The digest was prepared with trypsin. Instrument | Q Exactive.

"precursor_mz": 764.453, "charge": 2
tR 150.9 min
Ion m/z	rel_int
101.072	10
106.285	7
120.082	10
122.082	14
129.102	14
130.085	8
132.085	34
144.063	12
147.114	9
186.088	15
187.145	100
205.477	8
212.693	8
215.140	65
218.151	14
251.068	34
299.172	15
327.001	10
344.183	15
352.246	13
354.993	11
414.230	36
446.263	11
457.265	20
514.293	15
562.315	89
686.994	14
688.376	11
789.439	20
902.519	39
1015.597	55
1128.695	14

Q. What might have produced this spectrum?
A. TLANLIITEIIDAK
How sure: high, 99%
Other candidates: none

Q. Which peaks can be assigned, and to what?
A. 147.114: y1 | 218.151: y2 | 446.263: y4 | 789.439: y7 | 902.519: y8 | 1015.597: y9 | 1128.695: y10 | 215.140: b2 | 129.102: y1-H2O | 130.085: y1-NH3 | 187.145: a2 | 186.088: int AN | 299.172: int LAN | 344.183: int ITE | 457.265: int IITE

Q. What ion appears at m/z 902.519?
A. The annotation at m/z 902.519 is y8, which stands for the last 8 residues (ITEIIDAK), charge 1+.

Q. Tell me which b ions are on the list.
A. b2.